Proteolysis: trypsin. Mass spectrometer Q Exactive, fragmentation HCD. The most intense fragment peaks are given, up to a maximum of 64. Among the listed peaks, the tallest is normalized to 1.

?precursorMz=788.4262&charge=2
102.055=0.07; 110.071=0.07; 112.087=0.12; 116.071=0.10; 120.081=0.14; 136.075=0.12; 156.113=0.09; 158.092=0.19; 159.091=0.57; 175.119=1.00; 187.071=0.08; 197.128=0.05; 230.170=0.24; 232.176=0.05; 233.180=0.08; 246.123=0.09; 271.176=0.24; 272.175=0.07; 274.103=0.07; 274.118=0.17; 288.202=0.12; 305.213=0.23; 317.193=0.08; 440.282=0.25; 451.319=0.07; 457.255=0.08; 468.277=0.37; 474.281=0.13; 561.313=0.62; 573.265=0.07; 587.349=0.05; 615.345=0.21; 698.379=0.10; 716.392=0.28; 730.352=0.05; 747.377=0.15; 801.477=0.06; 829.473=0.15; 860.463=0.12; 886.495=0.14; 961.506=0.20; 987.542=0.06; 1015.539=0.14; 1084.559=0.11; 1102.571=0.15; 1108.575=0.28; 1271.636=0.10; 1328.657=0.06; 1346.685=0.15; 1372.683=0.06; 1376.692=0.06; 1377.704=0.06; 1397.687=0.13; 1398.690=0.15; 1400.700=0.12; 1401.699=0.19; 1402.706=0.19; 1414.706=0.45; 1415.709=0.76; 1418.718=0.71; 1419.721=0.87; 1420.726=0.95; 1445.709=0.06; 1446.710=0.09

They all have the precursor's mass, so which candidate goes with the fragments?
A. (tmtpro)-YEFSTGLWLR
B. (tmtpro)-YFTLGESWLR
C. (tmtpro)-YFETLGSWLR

B
The matched b and y ions number 6 for A, 15 for B and 10 for C.

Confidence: firm, 99%
Matched peaks: 102.055 = immonium E | 112.087 = immonium R-NH3 | 120.081 = immonium F | 136.075 = immonium Y | 158.092 = y1-NH3 | 159.091 = immonium W | 175.119 = y1 | 187.071 = int(GE) | 246.123 = int(SW-CO) | 271.176 = y2-NH3 | 274.103 = int(GES) | 274.118 = int(SW) | 288.202 = y2 | 305.213 = cleaved tag | 440.282 = a1 | 457.255 = y3-NH3 | 468.277 = b1 | 474.281 = y3 | 561.313 = y4 | 587.349 = a2 | 615.345 = b2 | 698.379 = b3-H2O | 716.392 = b3 | 730.352 = y6-NH3 | 747.377 = y6 | 801.477 = a4 | 829.473 = b4 | 860.463 = y7 | 886.495 = b5 | 961.506 = y8 | 987.542 = a6 | 1015.539 = b6 | 1084.559 = b7-H2O | 1102.571 = b7 | 1108.575 = y9